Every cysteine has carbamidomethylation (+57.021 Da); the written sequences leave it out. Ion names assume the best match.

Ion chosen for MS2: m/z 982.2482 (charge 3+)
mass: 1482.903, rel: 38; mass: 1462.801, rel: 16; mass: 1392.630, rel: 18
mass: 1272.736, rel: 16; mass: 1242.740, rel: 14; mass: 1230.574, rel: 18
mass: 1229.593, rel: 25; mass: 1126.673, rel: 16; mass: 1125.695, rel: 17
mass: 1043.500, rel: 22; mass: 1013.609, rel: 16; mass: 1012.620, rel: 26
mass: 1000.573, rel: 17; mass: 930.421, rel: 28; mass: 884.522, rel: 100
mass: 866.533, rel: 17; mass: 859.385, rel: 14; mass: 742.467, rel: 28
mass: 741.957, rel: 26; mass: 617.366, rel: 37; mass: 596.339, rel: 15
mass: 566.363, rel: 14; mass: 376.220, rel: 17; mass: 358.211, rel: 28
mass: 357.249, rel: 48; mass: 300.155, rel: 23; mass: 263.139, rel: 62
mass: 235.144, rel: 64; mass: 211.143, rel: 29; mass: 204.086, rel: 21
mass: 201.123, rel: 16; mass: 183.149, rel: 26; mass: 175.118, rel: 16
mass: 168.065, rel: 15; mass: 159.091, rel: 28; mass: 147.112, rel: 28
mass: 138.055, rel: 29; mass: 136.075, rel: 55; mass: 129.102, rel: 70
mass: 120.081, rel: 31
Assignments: 147.11 is y1+; 357.25 is y3+; 617.37 is y5+; 884.52 is y8+; 1012.62 is y9+; 1125.70 is y10+; 1482.90 is y13+; 741.96 is y13++; 263.14 is b2+; 376.22 is b3+; 596.34 is b10++; 129.10 is y1-H2O+; 358.21 is b3-H2O+; 1272.74 is b11-H2O+; 235.14 is a2+; 183.15 is internal PL-CO; 201.12 is internal LS; 211.14 is internal PL; 120.08 is immonium F; 136.08 is immonium Y
ID: YVLSPYKLNLVATPLFLKPGIPYPIK
Probability: 90%
Close rivals: none found
PTMs: none; Calculated mass: 2943.7242 Da; Explained intensity: 65%; Backbone bonds with an ion: 10 of 25; From protein: Complement C5 (C5, P01031); Neutral mass: 2943.723 Da

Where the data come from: The sample comes from Homo sapiens. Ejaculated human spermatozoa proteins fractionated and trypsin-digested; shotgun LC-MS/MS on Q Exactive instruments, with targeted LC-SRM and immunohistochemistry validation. Sample details: material: ejaculated spermatozoa. Enzyme: trypsin. Note that fragmentation was by HCD.